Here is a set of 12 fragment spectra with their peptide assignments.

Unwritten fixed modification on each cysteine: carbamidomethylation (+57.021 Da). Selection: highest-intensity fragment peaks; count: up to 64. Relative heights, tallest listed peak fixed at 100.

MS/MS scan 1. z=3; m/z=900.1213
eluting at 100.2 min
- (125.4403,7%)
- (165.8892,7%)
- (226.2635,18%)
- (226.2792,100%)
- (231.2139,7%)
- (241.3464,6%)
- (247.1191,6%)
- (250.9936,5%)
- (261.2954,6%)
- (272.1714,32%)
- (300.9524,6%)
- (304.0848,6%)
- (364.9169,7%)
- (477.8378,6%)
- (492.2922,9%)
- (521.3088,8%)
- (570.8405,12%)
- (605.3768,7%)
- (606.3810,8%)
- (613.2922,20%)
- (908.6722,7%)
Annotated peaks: y(2) 272.1714; y(5) 613.2922; b(5) 492.2922; b(6) 605.3768; b(10)++ 521.3088; b(11)++ 570.8405
Best match: GLHALLPPIEVVEGSICNADPEDPR (0.90)
Calculated mass: 2697.3432 Da

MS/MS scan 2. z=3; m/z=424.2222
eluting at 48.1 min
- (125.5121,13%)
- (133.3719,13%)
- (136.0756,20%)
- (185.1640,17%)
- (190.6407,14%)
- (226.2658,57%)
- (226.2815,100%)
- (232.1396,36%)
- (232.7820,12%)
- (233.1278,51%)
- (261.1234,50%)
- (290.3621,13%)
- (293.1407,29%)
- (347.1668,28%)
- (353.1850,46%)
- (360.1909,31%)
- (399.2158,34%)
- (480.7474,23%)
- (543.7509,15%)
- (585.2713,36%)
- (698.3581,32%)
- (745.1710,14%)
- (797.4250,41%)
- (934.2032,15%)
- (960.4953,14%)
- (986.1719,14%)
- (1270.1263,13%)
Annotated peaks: y(2) 232.1396; y(3) 347.1668; y(5) 585.2713; y(5)++ 293.1407; y(6) 698.3581; y(7) 797.4250; y(7)++ 399.2158; y(8) 960.4953; y(8)++ 480.7474; y(9)+++ 353.1850; internal VPY 360.1909; immonium Y 136.0756
Best match: GGVPYVITHDGR (0.99)
Calculated mass: 1269.6466 Da

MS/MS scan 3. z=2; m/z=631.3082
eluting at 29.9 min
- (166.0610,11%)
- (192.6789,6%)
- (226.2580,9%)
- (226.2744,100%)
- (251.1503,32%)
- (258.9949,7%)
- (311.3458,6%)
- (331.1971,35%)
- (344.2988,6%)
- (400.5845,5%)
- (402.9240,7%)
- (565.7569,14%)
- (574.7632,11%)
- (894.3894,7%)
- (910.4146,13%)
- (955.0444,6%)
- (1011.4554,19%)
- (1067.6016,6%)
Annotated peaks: y(3) 331.1971; y(8) 910.4146; y(9) 1011.4554; y(10)++ 574.7632; b(2) 251.1503; y(10)-H2O++ 565.7569
Best match: IHTFTESDPSK (0.90)
Calculated mass: 1260.5986 Da

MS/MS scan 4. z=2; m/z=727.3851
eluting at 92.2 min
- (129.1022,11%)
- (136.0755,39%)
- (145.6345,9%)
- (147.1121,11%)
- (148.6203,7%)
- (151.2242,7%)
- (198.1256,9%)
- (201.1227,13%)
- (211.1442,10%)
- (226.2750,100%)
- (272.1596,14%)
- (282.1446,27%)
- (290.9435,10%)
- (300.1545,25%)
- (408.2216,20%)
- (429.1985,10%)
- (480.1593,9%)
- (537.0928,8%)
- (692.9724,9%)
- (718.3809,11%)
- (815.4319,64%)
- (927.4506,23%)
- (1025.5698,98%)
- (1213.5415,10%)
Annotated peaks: y(7) 718.3809; y(8) 815.4319; y(8)++ 408.2216; y(10) 1025.5698; b(3) 300.1545; b(4) 429.1985; b(3)-H2O 282.1446; a(3) 272.1596; internal SL 201.1227; internal PL 211.1442
Best match: (+42.01)-GSLEPLPSALNSAR (0.90)
Calculated mass: 1452.7573 Da

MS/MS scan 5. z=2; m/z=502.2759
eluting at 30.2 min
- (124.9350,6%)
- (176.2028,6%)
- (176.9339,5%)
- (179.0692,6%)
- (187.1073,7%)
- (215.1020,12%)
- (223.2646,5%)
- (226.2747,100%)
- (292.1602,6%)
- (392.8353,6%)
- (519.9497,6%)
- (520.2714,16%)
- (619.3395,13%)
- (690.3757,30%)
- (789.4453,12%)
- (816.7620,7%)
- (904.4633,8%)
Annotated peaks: y(5) 520.2714; y(6) 619.3395; y(7) 690.3757; y(8) 789.4453; y(9) 904.4633; b(2) 215.1020; a(2) 187.1073
Best match: VDVAVTGSQK (0.99)
Calculated mass: 1002.5346 Da

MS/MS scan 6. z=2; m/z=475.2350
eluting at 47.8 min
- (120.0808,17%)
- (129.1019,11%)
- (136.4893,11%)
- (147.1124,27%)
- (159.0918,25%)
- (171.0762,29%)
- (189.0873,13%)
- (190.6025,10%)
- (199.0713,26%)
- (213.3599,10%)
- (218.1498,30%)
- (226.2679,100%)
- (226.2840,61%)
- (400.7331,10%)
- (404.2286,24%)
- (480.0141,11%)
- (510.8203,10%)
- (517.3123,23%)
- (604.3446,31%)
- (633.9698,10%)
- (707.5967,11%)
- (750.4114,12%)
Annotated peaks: y(1) 147.1124; y(2) 218.1498; y(3) 404.2286; y(4) 517.3123; y(5) 604.3446; y(1)-H2O 129.1019; b(2)-H2O 199.0713; a(2) 189.0873; immonium W 159.0918
Best match: ESESLWAK (0.99)
Calculated mass: 948.4553 Da

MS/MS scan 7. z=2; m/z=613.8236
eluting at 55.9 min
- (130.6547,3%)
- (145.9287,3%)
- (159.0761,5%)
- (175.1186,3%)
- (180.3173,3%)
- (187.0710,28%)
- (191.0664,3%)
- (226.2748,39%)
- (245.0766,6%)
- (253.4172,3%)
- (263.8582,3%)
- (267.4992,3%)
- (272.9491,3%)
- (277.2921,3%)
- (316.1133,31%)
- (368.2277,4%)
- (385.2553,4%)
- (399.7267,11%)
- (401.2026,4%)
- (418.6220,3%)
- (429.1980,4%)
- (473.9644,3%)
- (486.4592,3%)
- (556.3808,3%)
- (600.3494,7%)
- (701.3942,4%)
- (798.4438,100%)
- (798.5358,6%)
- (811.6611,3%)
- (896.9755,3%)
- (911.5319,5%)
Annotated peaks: y(1) 175.1186; y(3) 385.2553; y(5) 600.3494; y(6) 701.3942; y(7) 798.4438; y(7)++ 399.7267; y(8) 911.5319; b(2) 187.0710; b(3) 316.1133; b(4) 429.1980; y(3)-NH3 368.2277; a(2) 159.0761; a(4) 401.2026; internal DE 245.0766
Best match: ADELPTTNPIR (0.99)
Calculated mass: 1225.6303 Da

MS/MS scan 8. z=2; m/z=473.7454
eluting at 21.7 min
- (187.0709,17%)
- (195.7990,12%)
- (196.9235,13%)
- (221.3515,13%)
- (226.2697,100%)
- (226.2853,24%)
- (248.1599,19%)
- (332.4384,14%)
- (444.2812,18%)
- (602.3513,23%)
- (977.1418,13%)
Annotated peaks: y(2) 248.1599; y(4) 444.2812; y(6) 602.3513; b(2) 187.0709
Best match: ADSASAPVTK (0.90)
Calculated mass: 945.4767 Da

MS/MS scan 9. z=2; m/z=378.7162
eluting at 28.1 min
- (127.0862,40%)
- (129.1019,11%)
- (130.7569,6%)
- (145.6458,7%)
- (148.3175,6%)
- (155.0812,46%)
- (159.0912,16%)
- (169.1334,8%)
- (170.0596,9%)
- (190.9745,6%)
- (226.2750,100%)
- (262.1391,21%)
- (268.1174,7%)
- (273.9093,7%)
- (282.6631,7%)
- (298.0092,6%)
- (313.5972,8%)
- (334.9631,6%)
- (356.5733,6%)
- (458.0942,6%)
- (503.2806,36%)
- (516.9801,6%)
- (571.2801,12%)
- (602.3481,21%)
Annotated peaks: y(2) 262.1391; y(5) 503.2806; y(6) 602.3481; b(2) 155.0812; y(1)-H2O 129.1019; a(2) 127.0862
Best match: GPVGAIDK (0.90)
Calculated mass: 755.4178 Da

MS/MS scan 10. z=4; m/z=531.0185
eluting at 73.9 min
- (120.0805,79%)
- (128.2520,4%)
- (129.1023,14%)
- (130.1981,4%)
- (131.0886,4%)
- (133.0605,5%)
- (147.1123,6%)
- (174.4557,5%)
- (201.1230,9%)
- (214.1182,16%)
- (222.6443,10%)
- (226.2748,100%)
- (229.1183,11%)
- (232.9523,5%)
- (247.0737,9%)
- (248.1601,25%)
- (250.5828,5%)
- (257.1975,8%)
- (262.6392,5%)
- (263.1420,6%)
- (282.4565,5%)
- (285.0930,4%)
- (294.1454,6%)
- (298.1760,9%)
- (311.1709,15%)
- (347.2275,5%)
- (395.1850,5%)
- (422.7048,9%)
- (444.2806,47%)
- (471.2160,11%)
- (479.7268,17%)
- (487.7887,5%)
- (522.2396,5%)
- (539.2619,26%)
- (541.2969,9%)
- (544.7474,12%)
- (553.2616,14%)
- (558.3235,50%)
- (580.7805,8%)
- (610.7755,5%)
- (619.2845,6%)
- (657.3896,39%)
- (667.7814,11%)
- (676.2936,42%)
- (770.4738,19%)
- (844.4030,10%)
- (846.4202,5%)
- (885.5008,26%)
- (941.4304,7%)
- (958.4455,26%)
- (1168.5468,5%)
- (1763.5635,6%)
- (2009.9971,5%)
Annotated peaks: y(1) 147.1123; y(2) 248.1601; y(3) 347.2275; y(4) 444.2806; y(4)++ 222.6443; y(5) 558.3235; y(6) 657.3896; y(7) 770.4738; y(8) 885.5008; b(2) 257.1975; b(2)++ 129.1023; b(7) 844.4030; b(7)++ 422.7048; b(8) 958.4455; b(8)++ 479.7268; b(9)++ 553.2616; b(11)++ 676.2936; y(5)-NH3 541.2969; b(8)-NH3++ 471.2160; b(9)-NH3++ 544.7474; b(11)-NH3++ 667.7814; internal VT 201.1230; internal VN 214.1182; internal VE 229.1183; internal MD 247.0737; internal PVT 298.1760; internal VNP 311.1709; immonium F 120.0805
Best match: KKVEEDDNFMDLVNPVTK (0.99)
Calculated mass: 2120.0460 Da

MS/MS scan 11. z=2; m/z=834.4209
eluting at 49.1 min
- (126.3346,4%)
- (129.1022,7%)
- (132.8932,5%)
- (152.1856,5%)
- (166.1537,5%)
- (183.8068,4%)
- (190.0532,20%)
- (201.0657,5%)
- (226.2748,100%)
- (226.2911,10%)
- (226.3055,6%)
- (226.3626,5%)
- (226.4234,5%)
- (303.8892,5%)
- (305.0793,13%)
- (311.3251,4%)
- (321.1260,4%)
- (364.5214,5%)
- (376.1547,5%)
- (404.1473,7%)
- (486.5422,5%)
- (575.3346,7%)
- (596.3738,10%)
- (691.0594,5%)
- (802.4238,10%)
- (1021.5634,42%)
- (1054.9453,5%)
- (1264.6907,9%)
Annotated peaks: y(6) 596.3738; y(10) 1021.5634; y(11)++ 575.3346; y(12) 1264.6907; b(1) 190.0532; b(2) 305.0793; b(3) 404.1473; y(1)-H2O 129.1022; a(3) 376.1547
Best match: (+42.01)-M(+15.99)DVDKPAEQPVVGPK (0.90)
Calculated mass: 1666.8236 Da

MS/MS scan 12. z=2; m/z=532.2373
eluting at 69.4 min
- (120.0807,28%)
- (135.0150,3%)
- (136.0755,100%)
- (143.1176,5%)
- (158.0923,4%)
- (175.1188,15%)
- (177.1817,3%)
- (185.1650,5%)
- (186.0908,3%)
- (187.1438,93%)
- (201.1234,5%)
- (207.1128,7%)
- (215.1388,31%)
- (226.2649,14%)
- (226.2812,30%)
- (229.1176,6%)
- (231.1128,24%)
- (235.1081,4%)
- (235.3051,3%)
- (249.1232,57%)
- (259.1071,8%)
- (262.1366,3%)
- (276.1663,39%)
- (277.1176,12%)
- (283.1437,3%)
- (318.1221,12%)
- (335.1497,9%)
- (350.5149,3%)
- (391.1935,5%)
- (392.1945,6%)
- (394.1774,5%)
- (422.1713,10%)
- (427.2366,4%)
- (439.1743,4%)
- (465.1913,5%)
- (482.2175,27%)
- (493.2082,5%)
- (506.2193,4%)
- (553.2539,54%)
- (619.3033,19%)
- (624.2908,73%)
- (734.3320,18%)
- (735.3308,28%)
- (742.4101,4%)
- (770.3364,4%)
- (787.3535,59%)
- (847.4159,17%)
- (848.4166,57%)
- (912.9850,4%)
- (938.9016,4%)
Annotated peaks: y(1) 175.1188; y(2) 335.1497; y(3) 482.2175; y(4) 553.2539; y(5) 624.2908; y(6) 787.3535; y(6)++ 394.1774; b(2) 277.1176; y(1)-NH3 158.0923; y(2)-NH3 318.1221; y(3)-NH3 465.1913; b(2)-H2O 259.1071; b(3)-H2O 422.1713; b(4)-H2O 493.2082; a(2) 249.1232; internal YA-CO 207.1128; internal YA 235.1081; immonium F 120.0807; immonium Y 136.0755
Best match: EFYAAFCR (0.99)
Calculated mass: 1062.4593 Da

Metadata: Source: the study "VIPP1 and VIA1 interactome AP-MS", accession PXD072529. Organisms in this study: Synechocystis sp. PCC 6803 and Chlamydomonas reinhardtii. The sample: extract: co-immunoprecipitation eluate, in-gel trypsin digest. Protease: trypsin. Fragmentation mode: HCD.